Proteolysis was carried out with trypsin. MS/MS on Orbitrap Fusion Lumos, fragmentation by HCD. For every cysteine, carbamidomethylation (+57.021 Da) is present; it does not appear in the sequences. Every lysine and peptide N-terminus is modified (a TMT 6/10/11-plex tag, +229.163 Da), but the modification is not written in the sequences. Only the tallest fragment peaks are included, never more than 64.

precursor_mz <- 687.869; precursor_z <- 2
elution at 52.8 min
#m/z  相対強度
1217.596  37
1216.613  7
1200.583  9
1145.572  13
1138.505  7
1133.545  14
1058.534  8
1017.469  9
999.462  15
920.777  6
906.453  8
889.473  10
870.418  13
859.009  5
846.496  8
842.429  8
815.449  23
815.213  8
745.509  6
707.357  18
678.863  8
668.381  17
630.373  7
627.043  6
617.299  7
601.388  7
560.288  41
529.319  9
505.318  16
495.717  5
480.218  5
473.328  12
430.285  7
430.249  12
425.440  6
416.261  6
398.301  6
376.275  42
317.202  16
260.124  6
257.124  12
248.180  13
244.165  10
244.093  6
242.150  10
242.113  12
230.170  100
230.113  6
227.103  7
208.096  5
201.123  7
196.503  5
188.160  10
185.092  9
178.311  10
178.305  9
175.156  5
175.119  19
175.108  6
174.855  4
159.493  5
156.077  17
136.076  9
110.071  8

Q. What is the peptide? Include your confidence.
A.
1) SQDFYEK | near certain, 98%

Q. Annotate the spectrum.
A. 230.17 = cleaved tag, 376.28 = y1, 560.29 = b3, 815.45 = y4, 707.36 = b4, 668.38 = y3, 505.32 = y2, 317.20 = b1, 999.46 = b6, 870.42 = b5, 136.08 = imm. Y, 678.86 = precursor-H2O++, 1058.53 = y6, 842.43 = a5

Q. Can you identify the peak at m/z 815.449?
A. m/z 815.449 is assigned as y4, that is, the last 4 residues (FYEK), charge 1+.

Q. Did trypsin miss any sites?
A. There are none.

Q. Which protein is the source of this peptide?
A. NADH dehydrogenase [ubiquinone] 1 alpha subcomplex assembly factor 2 (Ndufaf2, Q59J78), residues 102 to 108.

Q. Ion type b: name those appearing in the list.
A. b1, b3, b4, b5 and b6.